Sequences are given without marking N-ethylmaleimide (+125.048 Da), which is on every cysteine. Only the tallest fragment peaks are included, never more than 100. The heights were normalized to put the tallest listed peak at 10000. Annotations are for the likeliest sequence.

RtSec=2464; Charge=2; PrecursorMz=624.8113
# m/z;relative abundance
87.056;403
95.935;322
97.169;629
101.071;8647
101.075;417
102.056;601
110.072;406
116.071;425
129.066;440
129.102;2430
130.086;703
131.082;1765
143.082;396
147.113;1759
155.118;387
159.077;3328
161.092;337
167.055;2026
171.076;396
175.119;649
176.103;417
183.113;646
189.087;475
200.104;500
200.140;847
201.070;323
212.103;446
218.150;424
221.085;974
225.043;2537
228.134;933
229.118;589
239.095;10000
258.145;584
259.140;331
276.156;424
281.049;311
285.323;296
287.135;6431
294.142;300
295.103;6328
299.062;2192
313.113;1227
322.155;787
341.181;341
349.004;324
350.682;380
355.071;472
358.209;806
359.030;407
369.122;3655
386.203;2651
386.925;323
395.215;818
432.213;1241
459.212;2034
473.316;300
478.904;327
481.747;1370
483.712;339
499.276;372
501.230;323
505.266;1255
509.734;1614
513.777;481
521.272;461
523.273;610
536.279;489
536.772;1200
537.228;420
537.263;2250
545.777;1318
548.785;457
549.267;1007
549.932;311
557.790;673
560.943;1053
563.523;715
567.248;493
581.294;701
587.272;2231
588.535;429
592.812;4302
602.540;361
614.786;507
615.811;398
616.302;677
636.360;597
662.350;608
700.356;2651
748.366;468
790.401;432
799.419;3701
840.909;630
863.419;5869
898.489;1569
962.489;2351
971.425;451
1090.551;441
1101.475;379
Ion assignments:
y1	175.119
y2	322.155
y3	459.212
y4	587.272
y5	700.356
y5²⁺	350.682
y6	863.419
y6²⁺	432.213
y7	962.489
y7²⁺	481.747
y8	1090.551
y8²⁺	545.777
y9²⁺	581.294
b2	159.077
b3	287.135
b4	386.203
b5	549.267
b6	662.350
y3-CH4SO	395.215
y4-CH4SO	523.273
y5-CH4SO	636.360
y6-CH4SO	799.419
y7-CH4SO	898.489
y8-CH4SO²⁺	513.777
y8-NH3²⁺	537.263
a2	131.082
a3	259.140
a4	358.209
a5	521.272
precursor-CH4SO²⁺	592.812
precursor-H2O²⁺	615.811
precursor-NH3²⁺	616.302
imm(Q)	101.071
imm(H)	110.072
Ranking: {"SAQVYIQHM[Oxidation]R": "99%"}
Elemental formula: C53H85N17O16S
Calculated mass: 1247.6081 Da
Mass error: -0.0 ppm
Intensity explained: 51%
Backbone bonds with an ion: 9 of 9
Species: Drosophila melanogaster
Neutral mass: 1247.608 Da
Order not fixed by the main ion series: none

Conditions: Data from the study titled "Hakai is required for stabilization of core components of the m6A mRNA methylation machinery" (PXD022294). Source organism: Drosophila melanogaster. Sample details: strain: S2R+; material: cells; genotype: control knockdown (lacZ dsRNA). Cleaved with trypsin. These are HCD spectra acquired on Q Exactive Plus.